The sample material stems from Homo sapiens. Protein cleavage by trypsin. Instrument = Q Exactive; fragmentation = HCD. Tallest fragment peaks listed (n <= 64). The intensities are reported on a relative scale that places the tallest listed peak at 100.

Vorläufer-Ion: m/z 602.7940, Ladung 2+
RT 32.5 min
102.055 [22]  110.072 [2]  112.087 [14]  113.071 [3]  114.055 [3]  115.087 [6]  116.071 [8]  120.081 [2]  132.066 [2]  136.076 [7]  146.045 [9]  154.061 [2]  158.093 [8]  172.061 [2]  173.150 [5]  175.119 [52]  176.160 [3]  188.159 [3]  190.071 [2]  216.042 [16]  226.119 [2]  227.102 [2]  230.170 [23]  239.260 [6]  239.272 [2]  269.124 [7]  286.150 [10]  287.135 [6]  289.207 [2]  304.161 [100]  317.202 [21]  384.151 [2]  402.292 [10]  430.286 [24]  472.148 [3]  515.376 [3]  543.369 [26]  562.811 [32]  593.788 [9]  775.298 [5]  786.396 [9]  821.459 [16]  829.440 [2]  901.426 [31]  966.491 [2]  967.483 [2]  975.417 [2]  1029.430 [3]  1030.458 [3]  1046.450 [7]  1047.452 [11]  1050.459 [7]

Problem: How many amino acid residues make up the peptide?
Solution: Peptide length = 7 residues.

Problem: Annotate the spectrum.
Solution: imm. E at 102.055, imm. R-NH3 at 112.087, imm. Y at 136.076, y1-NH3 at 158.093, y1 at 175.119, imm. Y(ph) at 216.042, cleaved tag at 230.170, y2-H2O at 286.150, y2-NH3 at 287.135, a1 at 289.207, y2 at 304.161, b1 at 317.202, a2 at 402.292, b2 at 430.286, internal LY(ph)D at 472.148, a3 at 515.376, b3 at 543.369, precursor-H2O++ at 593.788, y5 at 775.298, b4 at 786.396, b5 at 901.426

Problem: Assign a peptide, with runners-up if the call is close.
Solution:
- (tmt)-SILY(ph)DER (confidence 99%)

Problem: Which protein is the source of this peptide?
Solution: Proteasome subunit alpha type-2 (PSMA2, P25787), residues 54 to 60.

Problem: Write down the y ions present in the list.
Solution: y1, y2 and y5.